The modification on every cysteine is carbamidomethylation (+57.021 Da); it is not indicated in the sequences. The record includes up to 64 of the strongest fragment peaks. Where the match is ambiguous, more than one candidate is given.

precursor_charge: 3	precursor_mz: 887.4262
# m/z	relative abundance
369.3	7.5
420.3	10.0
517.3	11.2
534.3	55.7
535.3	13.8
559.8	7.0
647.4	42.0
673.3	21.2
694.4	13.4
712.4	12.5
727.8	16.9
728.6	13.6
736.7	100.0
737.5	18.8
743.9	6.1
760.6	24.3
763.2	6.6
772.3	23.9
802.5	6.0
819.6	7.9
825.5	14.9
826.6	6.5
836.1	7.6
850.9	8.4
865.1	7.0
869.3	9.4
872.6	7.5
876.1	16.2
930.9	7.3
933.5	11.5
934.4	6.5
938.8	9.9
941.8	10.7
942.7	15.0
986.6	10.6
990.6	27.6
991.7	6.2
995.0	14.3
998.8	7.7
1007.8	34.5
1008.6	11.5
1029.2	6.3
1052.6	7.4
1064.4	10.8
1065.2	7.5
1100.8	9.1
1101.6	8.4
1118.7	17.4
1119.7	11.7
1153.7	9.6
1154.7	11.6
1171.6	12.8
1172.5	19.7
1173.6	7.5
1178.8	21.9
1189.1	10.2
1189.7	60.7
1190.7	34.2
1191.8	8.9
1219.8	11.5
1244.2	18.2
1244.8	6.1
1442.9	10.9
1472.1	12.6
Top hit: STGDVNVEMNAAPGVDLTELLNNMR
Est. probability: 99%
Modified residues: none | Theoretical neutral mass: 2659.2582 Da | Mass error: -0.5 ppm | Measured neutral mass: 2659.257 Da | Peptide ends: one end was not made by the enzyme | Residues whose order the peaks leave open: S1-V7, N10-A11, P13-V15, D16-L17, T18-E19, N23-R25
Fragment ions: 420.3 y3 | 534.3 y4 | 647.4 y5 | 760.6 y6 | 990.6 y8 | 736.7 y13²⁺ | 772.3 y14²⁺ | 673.3 b7 | 802.5 b8 | 933.5 b9 | 1118.7 b11 | 559.8 b11²⁺ | 1189.7 b12 | 1442.9 b15 | 836.1 b17²⁺ | 1007.8 b20²⁺ | 1064.4 b21²⁺ | 517.3 y4-NH3 | 872.6 y7-NH3 | 763.2 y14-H2O²⁺ | 1171.6 b12-H2O | 998.8 b20-H2O²⁺ | 535.3 y4+i | 934.4 b9+i | 991.7 y8+i | 1119.7 b11+i | 1190.7 b12+i

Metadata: The sample was prepared from Sus scrofa domesticus. Proteolysis: trypsin. Mass spectrometer used: LTQ Orbitrap Elite. Fragment m/z values are accurate only to about 0.5.